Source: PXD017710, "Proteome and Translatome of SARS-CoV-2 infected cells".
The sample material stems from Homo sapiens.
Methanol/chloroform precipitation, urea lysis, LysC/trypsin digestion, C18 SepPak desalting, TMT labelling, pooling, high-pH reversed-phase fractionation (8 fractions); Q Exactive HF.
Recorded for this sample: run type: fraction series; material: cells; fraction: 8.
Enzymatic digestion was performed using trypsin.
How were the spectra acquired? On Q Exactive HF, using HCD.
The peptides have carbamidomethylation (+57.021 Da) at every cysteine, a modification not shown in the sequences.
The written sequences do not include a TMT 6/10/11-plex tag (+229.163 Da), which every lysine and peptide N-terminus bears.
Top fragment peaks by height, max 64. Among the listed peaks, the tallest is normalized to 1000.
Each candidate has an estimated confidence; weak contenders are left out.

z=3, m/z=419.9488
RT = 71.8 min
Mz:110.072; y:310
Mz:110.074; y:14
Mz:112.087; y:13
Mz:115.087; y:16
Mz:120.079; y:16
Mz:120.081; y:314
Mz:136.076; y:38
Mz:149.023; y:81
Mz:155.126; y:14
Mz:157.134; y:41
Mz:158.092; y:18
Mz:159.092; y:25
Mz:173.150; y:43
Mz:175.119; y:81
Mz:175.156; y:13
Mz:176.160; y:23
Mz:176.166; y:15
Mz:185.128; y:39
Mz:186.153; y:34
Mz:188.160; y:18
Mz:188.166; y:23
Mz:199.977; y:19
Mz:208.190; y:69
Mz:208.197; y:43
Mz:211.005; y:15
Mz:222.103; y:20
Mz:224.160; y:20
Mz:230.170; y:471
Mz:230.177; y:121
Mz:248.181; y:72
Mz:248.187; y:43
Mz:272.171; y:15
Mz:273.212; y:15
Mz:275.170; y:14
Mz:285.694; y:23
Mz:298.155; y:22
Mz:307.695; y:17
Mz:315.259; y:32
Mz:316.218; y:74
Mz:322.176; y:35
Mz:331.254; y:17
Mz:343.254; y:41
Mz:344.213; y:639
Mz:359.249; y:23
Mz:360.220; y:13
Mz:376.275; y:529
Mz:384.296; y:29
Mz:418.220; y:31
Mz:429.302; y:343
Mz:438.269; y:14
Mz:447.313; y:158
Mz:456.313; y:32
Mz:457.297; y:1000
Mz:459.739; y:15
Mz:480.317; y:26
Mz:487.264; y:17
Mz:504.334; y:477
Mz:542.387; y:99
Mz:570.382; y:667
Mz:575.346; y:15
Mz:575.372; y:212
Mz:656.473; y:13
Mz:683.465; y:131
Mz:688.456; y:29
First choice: NLLLAGAK - near certain
PTMs: only the fixed ones
Chemical formula: C52[13C]8H106N12[15N]2O14
Monoisotopic mass: 1256.8222 Da
Intensity explained: 72%
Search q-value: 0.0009
Neutral mass: 1256.825 Da
Peaks accounted for: 376.275 = y1; 447.313 = y2; 224.160 = y2++; 504.334 = y3; 575.372 = y4; 688.456 = y5; 344.213 = b1; 457.297 = b2; 570.382 = b3; 683.465 = b4; 359.249 = y1-NH3; 316.218 = a1; 429.302 = a2; 542.387 = a3; 157.134 = LA-CO internal; 185.128 = LA internal; 230.170 = cleaved tag